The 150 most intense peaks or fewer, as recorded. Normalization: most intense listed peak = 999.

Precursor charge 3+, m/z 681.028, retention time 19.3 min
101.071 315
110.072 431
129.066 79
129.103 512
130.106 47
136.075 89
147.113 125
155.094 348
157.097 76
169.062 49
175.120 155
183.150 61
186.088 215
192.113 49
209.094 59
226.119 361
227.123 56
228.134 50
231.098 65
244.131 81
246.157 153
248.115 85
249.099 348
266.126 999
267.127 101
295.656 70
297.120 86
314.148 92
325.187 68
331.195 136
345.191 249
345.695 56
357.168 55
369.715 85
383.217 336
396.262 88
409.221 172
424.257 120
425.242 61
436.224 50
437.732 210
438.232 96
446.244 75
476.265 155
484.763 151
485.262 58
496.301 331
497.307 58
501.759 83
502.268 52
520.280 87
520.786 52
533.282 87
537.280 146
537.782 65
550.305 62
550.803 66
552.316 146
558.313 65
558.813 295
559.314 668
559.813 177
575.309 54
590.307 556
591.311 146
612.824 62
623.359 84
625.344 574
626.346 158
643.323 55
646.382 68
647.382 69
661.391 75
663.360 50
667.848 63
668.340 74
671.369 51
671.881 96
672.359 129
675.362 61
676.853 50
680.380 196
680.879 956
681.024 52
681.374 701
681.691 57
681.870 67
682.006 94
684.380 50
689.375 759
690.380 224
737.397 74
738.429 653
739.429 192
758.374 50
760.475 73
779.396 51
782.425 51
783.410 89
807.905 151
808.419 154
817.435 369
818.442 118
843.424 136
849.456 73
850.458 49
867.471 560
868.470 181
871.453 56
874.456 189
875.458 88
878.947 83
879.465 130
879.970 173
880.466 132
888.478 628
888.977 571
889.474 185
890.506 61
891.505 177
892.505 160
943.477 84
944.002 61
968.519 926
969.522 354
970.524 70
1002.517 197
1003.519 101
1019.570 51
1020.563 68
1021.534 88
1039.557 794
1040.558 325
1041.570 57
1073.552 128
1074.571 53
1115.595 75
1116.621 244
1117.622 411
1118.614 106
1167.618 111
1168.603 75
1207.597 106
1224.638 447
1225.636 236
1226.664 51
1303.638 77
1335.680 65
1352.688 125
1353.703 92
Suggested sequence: HQPLGGVQGQATEIEIHAR [high]
Modifications: none
Calculated mass: 2040.0501 Da
Share of listed intensity explained: 69%
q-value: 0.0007
Peptide ends: one end was not made by the enzyme
Fragment annotation: 101.071 -> immonium Q, 110.072 -> immonium H, 129.103 -> GV-CO internal, 130.106 -> GV-CO internal isotope, 157.097 -> GV internal, 175.120 -> y1, 186.088 -> QG internal, 192.113 -> y3^2+, 226.119 -> QP internal, 227.123 -> QP internal isotope, 228.134 -> VQ internal, 231.098 -> TE internal, 246.157 -> y2, 248.115 -> b2-H2O, 249.099 -> b2-NH3, 266.126 -> b2, 267.127 -> b2 isotope, 295.656 -> b6^2+, 314.148 -> QGQ internal, 325.187 -> PLGG internal, 345.191 -> b7^2+, 345.695 -> b7^2+ isotope, 369.715 -> y6^2+, 383.217 -> y3, 409.221 -> b8^2+, 424.257 -> PLGGV internal, 437.732 -> b9^2+, 438.232 -> b9^2+ isotope, 476.265 -> b4, 484.763 -> y8^2+, 485.262 -> EIEI internal, 496.301 -> y4, 497.307 -> y4 isotope, 501.759 -> b10^2+, 520.280 -> y9^2+, 520.786 -> y9^2+ isotope, 533.282 -> b5, 537.280 -> b11^2+, 537.782 -> b11^2+ isotope, 552.316 -> PLGGVQ internal, 575.309 -> y10-H2O^2+, 590.307 -> b6, 591.311 -> b6 isotope, 612.824 -> y11^2+, 625.344 -> y5, 626.346 -> y5 isotope, 643.323 -> b13-H2O^2+, 667.848 -> y12-H2O^2+, 668.340 -> y12-NH3^2+, 671.369 -> b7-H2O, 676.853 -> y12^2+, 681.024 -> prec^3+, 689.375 -> b7, 690.380 -> b7 isotope, 738.429 -> y6, 739.429 -> y6 isotope, 783.410 -> y15^2+, 817.435 -> b8, 818.442 -> b8 isotope, 849.456 -> y7-H2O, 850.458 -> y7-H2O isotope, 867.471 -> y7, 868.470 -> y7 isotope, 874.456 -> b9, 875.458 -> b9 isotope, 879.465 -> y17-H2O^2+, 879.970 -> y17-NH3^2+, 880.466 -> y17-NH3^2+ isotope, 888.478 -> y17^2+, 888.977 -> y17^2+ isotope, 889.474 -> y17^2+ 2nd isotope, 944.002 -> y18-NH3^2+, 968.519 -> y8, 969.522 -> y8 isotope, 970.524 -> y8 2nd isotope, 1002.517 -> b10, 1003.519 -> b10 isotope, 1039.557 -> y9, 1040.558 -> y9 isotope, 1041.570 -> y9 2nd isotope, 1073.552 -> b11, 1167.618 -> y10, 1224.638 -> y11, 1225.636 -> y11 isotope, 1303.638 -> b13, 1335.680 -> y12-NH3, 1352.688 -> y12, 1353.703 -> y12 isotope

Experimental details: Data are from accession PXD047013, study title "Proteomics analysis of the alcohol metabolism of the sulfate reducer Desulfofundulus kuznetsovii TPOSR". The sample was taken from Desulfofundulus sp. TPOSR. Sample details: strain: TPOSR (DSM 110707); genome: GCF_011393055.1; material: cells; treatment: lactate (20 mM) as electron donor; time: mid-exponential phase. The proteins had been digested by trypsin. Peptides were fragmented with HCD and the spectra were recorded on Orbitrap Exploris 480.